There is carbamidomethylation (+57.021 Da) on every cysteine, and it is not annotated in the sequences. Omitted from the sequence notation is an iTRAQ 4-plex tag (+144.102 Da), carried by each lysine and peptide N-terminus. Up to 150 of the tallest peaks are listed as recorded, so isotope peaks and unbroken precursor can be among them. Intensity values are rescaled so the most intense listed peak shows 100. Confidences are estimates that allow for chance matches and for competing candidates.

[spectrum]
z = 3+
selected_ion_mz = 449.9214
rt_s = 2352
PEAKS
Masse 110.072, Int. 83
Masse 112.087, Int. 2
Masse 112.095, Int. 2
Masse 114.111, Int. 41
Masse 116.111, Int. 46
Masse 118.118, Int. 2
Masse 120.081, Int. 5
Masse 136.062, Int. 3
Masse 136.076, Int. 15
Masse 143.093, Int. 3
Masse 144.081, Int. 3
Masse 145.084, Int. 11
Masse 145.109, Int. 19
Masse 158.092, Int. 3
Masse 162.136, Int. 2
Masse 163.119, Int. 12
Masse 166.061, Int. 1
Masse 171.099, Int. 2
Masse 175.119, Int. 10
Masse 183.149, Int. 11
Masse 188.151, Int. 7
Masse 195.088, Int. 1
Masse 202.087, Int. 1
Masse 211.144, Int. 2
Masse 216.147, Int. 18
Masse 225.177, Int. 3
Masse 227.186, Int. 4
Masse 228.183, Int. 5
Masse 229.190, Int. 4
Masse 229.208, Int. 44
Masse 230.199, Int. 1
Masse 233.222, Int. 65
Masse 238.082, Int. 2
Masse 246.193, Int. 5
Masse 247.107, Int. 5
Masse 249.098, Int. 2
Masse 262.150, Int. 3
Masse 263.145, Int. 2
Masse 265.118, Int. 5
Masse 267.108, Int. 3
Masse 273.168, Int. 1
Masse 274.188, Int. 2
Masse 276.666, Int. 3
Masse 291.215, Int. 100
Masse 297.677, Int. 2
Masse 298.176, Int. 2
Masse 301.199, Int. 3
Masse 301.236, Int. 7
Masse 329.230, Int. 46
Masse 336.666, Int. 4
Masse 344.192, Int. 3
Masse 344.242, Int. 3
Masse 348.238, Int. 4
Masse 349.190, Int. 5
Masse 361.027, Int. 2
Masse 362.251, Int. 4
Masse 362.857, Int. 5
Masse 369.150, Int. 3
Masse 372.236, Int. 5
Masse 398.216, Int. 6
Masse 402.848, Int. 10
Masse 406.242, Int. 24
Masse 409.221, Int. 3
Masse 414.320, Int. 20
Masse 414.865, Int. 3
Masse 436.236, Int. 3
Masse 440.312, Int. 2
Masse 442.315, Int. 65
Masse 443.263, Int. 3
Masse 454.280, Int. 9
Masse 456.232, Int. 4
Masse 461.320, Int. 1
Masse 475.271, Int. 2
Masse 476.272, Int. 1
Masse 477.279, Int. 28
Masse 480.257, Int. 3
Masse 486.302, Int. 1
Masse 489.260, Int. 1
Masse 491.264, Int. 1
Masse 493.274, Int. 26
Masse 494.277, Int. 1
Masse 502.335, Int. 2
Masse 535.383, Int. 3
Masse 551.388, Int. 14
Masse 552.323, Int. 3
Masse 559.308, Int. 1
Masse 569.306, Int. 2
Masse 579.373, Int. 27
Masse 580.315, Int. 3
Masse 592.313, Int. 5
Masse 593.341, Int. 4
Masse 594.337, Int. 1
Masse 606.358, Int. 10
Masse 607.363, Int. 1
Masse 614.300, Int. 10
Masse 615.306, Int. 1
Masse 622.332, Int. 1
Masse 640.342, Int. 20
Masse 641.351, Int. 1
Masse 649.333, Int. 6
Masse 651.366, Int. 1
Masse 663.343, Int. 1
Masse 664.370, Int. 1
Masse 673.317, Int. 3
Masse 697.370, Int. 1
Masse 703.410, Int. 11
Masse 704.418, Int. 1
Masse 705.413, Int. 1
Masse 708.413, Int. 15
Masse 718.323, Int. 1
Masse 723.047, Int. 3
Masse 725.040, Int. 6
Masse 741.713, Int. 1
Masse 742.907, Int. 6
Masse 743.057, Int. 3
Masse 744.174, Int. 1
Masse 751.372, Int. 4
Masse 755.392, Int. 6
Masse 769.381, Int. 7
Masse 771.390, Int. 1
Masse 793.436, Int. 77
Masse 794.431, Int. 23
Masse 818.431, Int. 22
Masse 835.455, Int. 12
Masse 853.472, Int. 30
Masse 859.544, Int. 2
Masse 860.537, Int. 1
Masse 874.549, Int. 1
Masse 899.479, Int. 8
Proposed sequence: ALLHEYADK
Estimated probability: 0.99
Molecular formula: C56[13C]6H98N14[15N]2O17; Calculated mass: 1346.7438 Da; Mass error: -1.0 ppm; Cleavages seen: 8 of 8; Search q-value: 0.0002
Fragment ions: 110.072 = imm(H); 114.111 = reporter ion; 116.111 = reporter ion; 136.076 = imm(Y); 145.109 = intact tag; 188.151 = a1; 216.147 = b1; 249.098 = int. HE-18; 267.108 = int. HE; 274.188 = y1-17; 291.215 = y1; 301.236 = a2; 329.230 = b2; 406.242 = y2; 414.320 = a3; 442.315 = b3; 477.279 = y3; 493.274 = int. LLHE; 494.277 = int. LLHE M+1; 579.373 = b4; 622.332 = y4-18; 640.342 = y4; 641.351 = y4 M+1; 708.413 = b5; 751.372 = y5-18; 769.381 = y5; 853.472 = b6-18

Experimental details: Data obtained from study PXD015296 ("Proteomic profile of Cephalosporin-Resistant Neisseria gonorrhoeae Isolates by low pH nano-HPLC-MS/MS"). The biological material was derived from Neisseria gonorrhoeae. Recorded for this sample: material: cells; medium: GC agar; time: 20 h growth; extract: whole-cell lysate, tryptic peptides; itraq channels: reference strain ATCC 49226 (114) and three cephalosporin-resistant clinical isolates (115, 116, 117). Protease used: trypsin. The spectra were recorded on Q Exactive.